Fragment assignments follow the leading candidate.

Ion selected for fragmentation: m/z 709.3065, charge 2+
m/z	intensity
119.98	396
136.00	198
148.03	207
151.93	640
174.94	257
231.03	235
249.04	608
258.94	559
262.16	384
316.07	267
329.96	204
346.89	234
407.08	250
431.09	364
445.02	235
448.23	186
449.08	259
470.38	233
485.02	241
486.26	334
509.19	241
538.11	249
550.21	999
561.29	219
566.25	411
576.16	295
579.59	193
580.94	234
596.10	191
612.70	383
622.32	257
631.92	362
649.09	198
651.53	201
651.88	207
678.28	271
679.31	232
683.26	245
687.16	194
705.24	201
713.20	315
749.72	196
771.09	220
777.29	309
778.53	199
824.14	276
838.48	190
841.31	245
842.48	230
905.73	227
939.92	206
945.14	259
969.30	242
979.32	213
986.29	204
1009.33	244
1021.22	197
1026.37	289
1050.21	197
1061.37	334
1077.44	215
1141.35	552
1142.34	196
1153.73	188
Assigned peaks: [(174.94, "y1 +R"), (550.21, "y4 +VM[Oxidation]E"), (713.20, "y5 +Y"), (841.31, "y6 +Q"), (969.30, "y7 +Q"), (1026.37, "y8 +G"), (1141.35, "y9 +D"), (449.08, "b4"), (705.24, "b6 +QQ"), (1009.33, "y8-NH3"), (258.94, "b2-H2O"), (431.09, "b4-H2O"), (687.16, "b6-H2O"), (249.04, "a2"), (119.98, "imm F"), (136.00, "imm Y"), (1142.34, "y9 isotope")]
Likeliest peptide: EFDGQQYVM[Oxidation]ER
Assignment confidence: 0.99
Chemical formula: C60H88N16O22S
Matched intensity: 34%
Bond coverage: 7 of 10
Organism: Cupriavidus necator
Order not fixed by the main ion series: E1-F2, V8-E10

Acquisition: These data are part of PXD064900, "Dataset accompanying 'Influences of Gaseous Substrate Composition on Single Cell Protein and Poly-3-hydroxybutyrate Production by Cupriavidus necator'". Source species: Cupriavidus necator H16. Sample conditions: strain: H16 (ATCC 17699); material: cell pellet; medium: defined minimal medium DSM 55 modified. The protein sample was treated with trypsin for digestion. Instrument: Orbitrap Fusion Lumos. The fragment scans are low resolution (about ±0.5 m/z).